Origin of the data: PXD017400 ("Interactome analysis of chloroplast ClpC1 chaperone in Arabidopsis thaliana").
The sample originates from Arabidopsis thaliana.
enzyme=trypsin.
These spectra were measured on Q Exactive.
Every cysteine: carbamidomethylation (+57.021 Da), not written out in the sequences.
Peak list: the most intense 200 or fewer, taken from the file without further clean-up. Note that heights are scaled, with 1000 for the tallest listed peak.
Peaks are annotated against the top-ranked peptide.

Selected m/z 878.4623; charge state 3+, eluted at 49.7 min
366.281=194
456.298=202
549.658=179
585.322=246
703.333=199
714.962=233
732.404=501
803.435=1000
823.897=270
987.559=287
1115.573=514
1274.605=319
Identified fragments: 456.298 -> y4 | 732.404 -> y6 | 803.435 -> y7 | 823.897 -> b15++ | 987.559 -> y9 | 1115.573 -> b10
Peptide call: SATIEGIEKWPYEAAAIAFEAIPR
Conf.: 60%
Precursor neutral mass: 2632.365 Da